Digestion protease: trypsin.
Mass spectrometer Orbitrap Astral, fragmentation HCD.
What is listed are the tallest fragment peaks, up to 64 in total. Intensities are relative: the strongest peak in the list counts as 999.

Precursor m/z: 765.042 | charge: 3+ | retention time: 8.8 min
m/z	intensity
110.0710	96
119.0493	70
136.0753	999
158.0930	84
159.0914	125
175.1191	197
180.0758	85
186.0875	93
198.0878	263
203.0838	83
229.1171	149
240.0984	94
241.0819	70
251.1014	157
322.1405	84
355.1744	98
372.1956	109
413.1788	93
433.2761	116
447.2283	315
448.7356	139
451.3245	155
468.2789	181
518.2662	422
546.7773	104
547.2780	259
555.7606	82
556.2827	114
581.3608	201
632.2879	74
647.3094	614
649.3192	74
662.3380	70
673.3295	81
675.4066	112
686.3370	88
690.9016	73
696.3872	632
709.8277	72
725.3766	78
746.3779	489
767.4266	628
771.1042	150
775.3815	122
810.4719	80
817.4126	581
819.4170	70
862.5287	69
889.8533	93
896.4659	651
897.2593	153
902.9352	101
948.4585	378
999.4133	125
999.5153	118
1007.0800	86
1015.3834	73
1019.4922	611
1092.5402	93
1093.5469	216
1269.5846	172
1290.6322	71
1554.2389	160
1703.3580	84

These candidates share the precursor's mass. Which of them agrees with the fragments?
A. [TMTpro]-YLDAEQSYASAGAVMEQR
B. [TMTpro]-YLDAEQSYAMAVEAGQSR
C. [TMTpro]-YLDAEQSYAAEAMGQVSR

Answer: B, [TMTpro]-YLDAEQSYAMAVEAGQSR.

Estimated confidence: secure
Marked peaks:
| m/z | ion |
|---|---|
| 136.0753 | imm(Y) |
| 158.0930 | y1-NH3 |
| 175.1191 | y1 |
| 186.0875 | internal-GQ |
| 203.0838 | internal-AM |
| 229.1171 | internal-LD |
| 251.1014 | internal-SY |
| 322.1405 | internal-SYA |
| 372.1956 | y3-H2O |
| 447.2283 | y4 |
| 468.2789 | b1 |
| 518.2662 | y5 |
| 581.3608 | b2 |
| 647.3094 | y6 |
| 696.3872 | b3 |
| 746.3779 | y7 |
| 767.4266 | b4 |
| 817.4126 | y8 |
| 896.4659 | b5 |
| 948.4585 | y9 |
| 1019.4922 | y10 |
| 1093.5469 | b7-H2O |
| 1269.5846 | y12 |